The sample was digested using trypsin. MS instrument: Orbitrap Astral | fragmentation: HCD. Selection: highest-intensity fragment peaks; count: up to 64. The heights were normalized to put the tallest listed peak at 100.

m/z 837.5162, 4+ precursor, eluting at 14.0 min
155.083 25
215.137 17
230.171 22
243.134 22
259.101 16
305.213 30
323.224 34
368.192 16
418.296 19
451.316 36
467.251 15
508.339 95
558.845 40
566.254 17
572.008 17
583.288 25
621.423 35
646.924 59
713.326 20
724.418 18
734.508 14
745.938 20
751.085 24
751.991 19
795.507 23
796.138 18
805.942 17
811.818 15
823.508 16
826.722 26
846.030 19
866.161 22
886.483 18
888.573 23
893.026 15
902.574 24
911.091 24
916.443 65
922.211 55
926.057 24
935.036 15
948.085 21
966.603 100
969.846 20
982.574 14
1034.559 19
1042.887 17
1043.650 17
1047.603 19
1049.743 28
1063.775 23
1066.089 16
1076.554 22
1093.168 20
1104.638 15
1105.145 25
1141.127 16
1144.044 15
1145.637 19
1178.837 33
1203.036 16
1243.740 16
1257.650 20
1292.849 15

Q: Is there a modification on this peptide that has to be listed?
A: Yes, it carries a TMTpro tag on the N-terminus, a TMTpro tag on K6 and a TMTpro tag on K24.

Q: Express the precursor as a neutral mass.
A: 3346.036 Da, obtained as 4 × (m/z − 1.00728).

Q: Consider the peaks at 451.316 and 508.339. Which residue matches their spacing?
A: The gap amounts to 57.023; the matching residue is glycine (G) at residue mass 57.021.

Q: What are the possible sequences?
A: (+304.21)-VTLELK(+304.21)PLSTLQPGVNSGAVILGK(+304.21) 99%

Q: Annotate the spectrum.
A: 451.316 (y1), 508.339 (y2), 621.423 (y3), 734.508 (y4), 1292.849 (b6), 646.924 (b6++), 751.991 (b8++), 795.507 (b9++), 846.030 (b10++), 902.574 (b11++), 966.603 (b12++), 1093.168 (b15++), 259.101 (NSG internal), 368.192 (PGVN internal), 305.213 (tag ion)